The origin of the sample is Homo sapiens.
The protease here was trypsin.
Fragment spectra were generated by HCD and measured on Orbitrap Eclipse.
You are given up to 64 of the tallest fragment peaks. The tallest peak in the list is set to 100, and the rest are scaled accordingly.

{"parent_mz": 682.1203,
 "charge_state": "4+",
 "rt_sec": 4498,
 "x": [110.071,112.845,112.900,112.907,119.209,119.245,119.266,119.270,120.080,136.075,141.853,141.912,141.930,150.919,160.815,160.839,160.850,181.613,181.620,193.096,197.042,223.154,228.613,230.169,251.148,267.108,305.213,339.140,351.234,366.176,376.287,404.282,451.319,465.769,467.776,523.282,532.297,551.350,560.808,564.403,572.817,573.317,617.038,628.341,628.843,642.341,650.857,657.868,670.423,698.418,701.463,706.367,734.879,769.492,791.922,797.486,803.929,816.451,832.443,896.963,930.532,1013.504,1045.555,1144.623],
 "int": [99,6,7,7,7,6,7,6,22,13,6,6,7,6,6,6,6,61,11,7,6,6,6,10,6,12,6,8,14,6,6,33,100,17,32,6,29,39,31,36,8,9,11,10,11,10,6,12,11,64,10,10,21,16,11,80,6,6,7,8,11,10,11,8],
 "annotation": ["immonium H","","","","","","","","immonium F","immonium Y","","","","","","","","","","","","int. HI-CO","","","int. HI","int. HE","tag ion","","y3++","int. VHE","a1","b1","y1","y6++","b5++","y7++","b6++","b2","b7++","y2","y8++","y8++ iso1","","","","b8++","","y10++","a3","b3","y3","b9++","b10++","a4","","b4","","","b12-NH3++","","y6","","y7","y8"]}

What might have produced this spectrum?
[TMTpro]-VFFVHEGYQGLVDGGDHIK[TMTpro]
Confidence in the match: almost certain, 99%

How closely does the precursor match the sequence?
Using the theoretical m/z of 682.1203, one obtains an error of 0.0 ppm.

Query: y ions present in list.
y1, y2, y3, y6, y7, y8 and y10.

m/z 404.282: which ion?
The signal at m/z 404.282 is annotated b1: the first residue (V), charge 1+.